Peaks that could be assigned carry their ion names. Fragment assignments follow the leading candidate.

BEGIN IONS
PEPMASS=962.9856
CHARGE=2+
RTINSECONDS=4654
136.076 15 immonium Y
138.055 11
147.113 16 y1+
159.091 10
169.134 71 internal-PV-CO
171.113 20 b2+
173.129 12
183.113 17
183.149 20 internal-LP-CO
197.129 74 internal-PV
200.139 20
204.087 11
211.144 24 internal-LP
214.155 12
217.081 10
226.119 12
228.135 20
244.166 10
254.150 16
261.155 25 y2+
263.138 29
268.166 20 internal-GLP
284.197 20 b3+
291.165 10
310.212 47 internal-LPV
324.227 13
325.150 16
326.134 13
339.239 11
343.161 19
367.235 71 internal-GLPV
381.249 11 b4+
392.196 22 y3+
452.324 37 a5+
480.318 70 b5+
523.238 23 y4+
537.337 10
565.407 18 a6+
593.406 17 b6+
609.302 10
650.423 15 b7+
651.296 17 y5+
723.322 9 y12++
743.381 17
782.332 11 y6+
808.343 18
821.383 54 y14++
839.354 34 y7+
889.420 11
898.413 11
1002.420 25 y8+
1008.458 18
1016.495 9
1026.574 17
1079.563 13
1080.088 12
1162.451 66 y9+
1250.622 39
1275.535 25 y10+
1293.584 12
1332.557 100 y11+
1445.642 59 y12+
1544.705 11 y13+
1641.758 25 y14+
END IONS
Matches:
1. IGLPVLGIC[Carbamidomethyl]YGMQMMNK [fairly high]
Calculated monoisotopic mass: 1923.9443 Da
Mass error: +6.4 ppm
Intensity explained: 69%
Organism: Psylliodes chrysocephalus

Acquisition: This sample is of Psylliodes chrysocephalus origin. Experimental condition: material: whole body, adult females (pool of 4). Protein cleavage by trypsin. Fragmentation: HCD; instrument: Q Exactive.